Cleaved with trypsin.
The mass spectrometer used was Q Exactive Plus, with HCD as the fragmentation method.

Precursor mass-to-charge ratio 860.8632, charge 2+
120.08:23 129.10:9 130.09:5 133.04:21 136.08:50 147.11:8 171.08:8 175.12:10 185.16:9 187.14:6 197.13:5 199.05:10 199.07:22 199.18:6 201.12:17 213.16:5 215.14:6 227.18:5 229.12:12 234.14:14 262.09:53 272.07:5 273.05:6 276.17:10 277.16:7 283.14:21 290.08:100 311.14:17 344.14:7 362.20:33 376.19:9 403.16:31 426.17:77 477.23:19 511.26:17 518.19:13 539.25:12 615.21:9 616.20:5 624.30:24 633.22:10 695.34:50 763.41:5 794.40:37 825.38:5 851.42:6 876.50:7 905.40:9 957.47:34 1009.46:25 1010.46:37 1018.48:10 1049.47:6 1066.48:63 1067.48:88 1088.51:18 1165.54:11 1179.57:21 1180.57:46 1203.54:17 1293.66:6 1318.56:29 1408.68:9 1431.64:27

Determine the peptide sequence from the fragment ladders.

Precursor neutral mass is 1719.712 Da (m/z 860.8632, charge state 2+).

Beginning at water plus a proton (19.018), read the y ions from the C-terminus:
y1 147.11: +128.09 = K
y2 234.14: +87.03 = S
y 362.20: +128.06 = a mass that would fit Q, or A + G
y 477.23: +115.03 = D
y 624.30: +147.07 = F
y 695.34: +71.04 = A
y 794.40: +99.06 = V
y 957.47: +163.07 = Y
y 1088.51: +131.04 = M
y 1203.54: +115.03 = D
y 1318.56: +115.02 = D
y 1431.64: +113.08 = L/I
MH+ - last y ion: 289.08 = a mass that would fit C(+57.02) + E

b ions: N-terminus first, starting mass one proton (1.007):
b2 290.08: +289.07 = a mass that would fit C(+57.02) + E
b3 403.16: +113.08 = L/I
b4 518.19: +115.03 = D
b5 633.22: +115.03 = D

Putting the steps together: [gap 289.07]LDDMYVAFD[gap 128.06]SK. This is not a full sequence. Read L as L or I.

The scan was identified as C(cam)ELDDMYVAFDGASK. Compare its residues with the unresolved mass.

Gap 289.07 -> C(cam)E (289.073)
Gap 128.06 -> GA (128.059)
The whole peptide comes to 1719.712 Da, against 1719.712 measured.

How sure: secure
Fragment ions: 290.08 is b_2, 262.09 is a_2, 136.08 is Imm-Y, 695.34 is y_7, 794.40 is y_8, 957.47 is y_9, 362.20 is y_4, 403.16 is b_3, 1318.56 is y_12, 1431.64 is y_13, 624.30 is y_6, 120.08 is Imm-F, 133.04 is a_1, 477.23 is y_5, 1088.51 is y_10, 1203.54 is y_11, 201.12 is int. LD-CO, 234.14 is y_2, 518.19 is b_4, 229.12 is int. LD, 633.22 is b_5, 129.10 is y_1-H2O, 615.21 is b_5-H2O, 147.11 is y_1, 344.14 is int. LDD, 272.07 is b_2-H2O, 130.09 is y_1-NH3